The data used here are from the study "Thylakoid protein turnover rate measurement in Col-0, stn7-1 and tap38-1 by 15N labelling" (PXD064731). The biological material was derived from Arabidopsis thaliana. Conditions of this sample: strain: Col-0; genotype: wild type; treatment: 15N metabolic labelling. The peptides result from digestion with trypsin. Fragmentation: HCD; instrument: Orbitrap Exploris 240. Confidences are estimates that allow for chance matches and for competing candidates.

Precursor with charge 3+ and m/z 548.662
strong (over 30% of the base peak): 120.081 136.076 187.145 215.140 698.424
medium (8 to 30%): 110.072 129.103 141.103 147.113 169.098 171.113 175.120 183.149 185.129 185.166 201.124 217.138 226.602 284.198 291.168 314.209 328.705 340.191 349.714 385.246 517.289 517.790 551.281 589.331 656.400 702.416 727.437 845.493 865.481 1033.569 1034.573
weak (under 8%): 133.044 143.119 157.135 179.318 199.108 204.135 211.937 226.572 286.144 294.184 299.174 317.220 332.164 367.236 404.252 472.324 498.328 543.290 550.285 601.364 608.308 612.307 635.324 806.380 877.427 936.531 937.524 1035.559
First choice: TLVAILPAYLNALSGK, probability 0.99
Modifications: none
Intensity explained: 39%
Backbone bonds with an ion: 12 of 15
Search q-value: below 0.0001
Neutral mass: 1642.964 Da
Order not shown by the fragments: T1-L2, P7-A8, N11-A12
Assigned peaks: 129.103 is y1-H2O, 136.076 is imm Y, 147.113 is y1, 187.145 is a2, 204.135 is y2, 215.140 is b2, 284.198 is internal LVA, 291.168 is y3, 299.174 is internal LNA, 314.209 is b3, 332.164 is internal PAY, 367.236 is b4-H2O, 385.246 is b4, 404.252 is y4, 498.328 is b5, 517.289 is y10++, 589.331 is y6, 702.416 is y7, 865.481 is y8, 1033.569 is y10, 1034.573 is y10 isotope